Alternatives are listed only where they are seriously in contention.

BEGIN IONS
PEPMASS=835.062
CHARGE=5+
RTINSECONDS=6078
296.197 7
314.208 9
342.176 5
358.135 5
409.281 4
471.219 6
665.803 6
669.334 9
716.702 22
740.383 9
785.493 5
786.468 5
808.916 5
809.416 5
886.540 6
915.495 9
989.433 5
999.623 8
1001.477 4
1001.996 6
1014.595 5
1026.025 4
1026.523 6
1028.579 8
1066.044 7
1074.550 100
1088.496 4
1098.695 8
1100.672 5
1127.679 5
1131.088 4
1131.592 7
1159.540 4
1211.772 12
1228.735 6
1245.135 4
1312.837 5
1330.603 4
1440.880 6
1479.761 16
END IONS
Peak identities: 1074.550 y18(2+) | 716.702 y18(3+) | 1479.761 y12 | 1211.772 b11 | 669.334 internal PSSFLH | 740.383 y12(2+) | 314.208 b3 | 1098.695 b10 | 296.197 b3-H2O | 1131.592 y19(2+) M+1 | 1066.044 y18-NH3(2+) | 1440.880 b13 | 1026.523 y17(2+) M+1 | 471.219 internal LENN | 809.416 y13(2+) M+1 | 358.135 internal ENN | 808.916 y13(2+) | 342.176 internal NNI | 1026.025 y17(2+) | 409.281 b4-H2O | 1245.135 y21(2+) | 1131.088 y19(2+)
Putative peptide: VLTISTLRLTITQLENNIPSSFLHPNWASHRANWIK (high)
Mods: none
Chemical formula: C190H300N54O52
Monoisotopic mass: 4170.2491 Da
Bonds covered: 10 of 35
Protein match: Nucleosome-remodeling factor subunit BPTF (BPTF, Q12830)
Residues: 900-935
Species: Homo sapiens
Precursor neutral mass: 4170.274 Da

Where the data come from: Taxonomy: Homo sapiens. The sample: strain: U2OS; treatment: hydroxyurea; time: 24 h; extract: His10-SUMO-2 conjugate purification (denaturing). Cleaved with trypsin. Spectra were acquired by HCD fragmentation.